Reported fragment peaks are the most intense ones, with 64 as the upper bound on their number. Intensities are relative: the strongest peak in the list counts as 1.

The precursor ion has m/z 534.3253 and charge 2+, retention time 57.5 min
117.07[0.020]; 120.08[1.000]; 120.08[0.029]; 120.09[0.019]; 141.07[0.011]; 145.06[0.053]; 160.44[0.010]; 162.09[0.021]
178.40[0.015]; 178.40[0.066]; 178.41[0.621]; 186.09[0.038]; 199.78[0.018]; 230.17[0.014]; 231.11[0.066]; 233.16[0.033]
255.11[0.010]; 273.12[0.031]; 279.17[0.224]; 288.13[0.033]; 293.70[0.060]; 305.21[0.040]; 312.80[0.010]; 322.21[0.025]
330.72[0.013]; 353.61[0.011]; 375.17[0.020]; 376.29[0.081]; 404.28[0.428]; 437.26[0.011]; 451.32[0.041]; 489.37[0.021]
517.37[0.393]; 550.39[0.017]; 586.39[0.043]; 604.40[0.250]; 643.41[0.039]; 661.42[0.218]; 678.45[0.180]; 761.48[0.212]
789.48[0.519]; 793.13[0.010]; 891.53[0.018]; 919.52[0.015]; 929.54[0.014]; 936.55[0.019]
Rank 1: [TMTpro]-VISGQFL (98%)
Mods: a TMTpro tag on the N-terminus
Chemical formula: C44[13C]7H83N9[15N]2O13
Calculated mass: 1066.6347 Da
Error: +1.2 ppm
Share of listed intensity explained: 73%
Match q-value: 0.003
Observed mass: 1066.636 Da
Specificity: one end was not made by the enzyme
Stretches of unproven order: none
Annotated peaks: 117.07 (int SG-CO), 120.08 (Imm-F), 145.06 (int SG), 186.09 (int GQ), 255.11 (int SGQ-H2O), 273.12 (int SGQ), 279.17 (y2+), 305.21 (cleaved tag), 376.29 (a1+), 404.28 (b1+), 489.37 (a2+), 517.37 (b2+), 586.39 (b3-H2O+), 604.40 (b3+), 643.41 (b4-H2O+), 661.42 (b4+), 761.48 (a5+), 789.48 (b5+), 919.52 (b6-NH3+), 936.55 (b6+)

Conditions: Species sampled: Homo sapiens. The proteins underwent trypsin digestion. The measurements used Orbitrap Fusion Lumos as the mass spectrometer and HCD for fragmentation.